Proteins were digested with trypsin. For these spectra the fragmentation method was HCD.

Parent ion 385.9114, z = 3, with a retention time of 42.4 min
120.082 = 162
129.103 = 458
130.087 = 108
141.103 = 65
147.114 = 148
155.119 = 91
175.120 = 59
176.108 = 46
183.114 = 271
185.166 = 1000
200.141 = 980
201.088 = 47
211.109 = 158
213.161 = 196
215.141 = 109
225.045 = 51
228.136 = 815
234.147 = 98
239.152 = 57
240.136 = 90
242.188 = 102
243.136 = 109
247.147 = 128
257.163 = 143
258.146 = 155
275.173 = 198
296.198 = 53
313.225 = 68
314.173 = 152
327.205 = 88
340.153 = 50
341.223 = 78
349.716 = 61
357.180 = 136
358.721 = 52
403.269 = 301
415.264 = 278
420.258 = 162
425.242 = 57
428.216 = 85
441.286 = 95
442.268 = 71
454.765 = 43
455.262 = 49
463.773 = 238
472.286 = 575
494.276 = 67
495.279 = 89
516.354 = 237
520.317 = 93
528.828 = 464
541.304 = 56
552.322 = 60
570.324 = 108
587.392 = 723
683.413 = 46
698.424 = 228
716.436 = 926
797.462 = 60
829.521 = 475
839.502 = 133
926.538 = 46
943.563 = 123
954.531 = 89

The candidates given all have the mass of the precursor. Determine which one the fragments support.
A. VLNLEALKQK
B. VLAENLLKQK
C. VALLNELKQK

A; VLNLEALKQK. Number of matched b and y ions: 14 for A, 8 for B and 5 for C.

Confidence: confident
Peak annotations: y1-H2O at 129.103; y1-NH3 at 130.087; y1 at 147.114; a2 at 185.166; internal-LN-CO at 200.141; internal-EA at 201.088; b2 at 213.161; internal-LE-CO at 215.141; internal-LN at 228.136; internal-LK at 242.188; internal-LE at 243.136; y2-H2O at 257.163; y2-NH3 at 258.146; y2 at 275.173; internal-ALK at 313.225; internal-LEA at 314.173; b3 at 327.205; internal-LNL at 341.223; y6-H2O++ at 349.716; internal-NLE at 357.180; y6++ at 358.721; y3 at 403.269; y7++ at 415.264; internal-NLEA at 428.216; internal-ALKQ at 441.286; internal-EALK at 442.268; y8-NH3++ at 463.773; y8++ at 472.286; y4 at 516.354; y9-NH3++ at 520.317; y9++ at 528.828; y5 at 587.392; y6-H2O at 698.424; y6 at 716.436; y7 at 829.521; y8-NH3 at 926.538; y8 at 943.563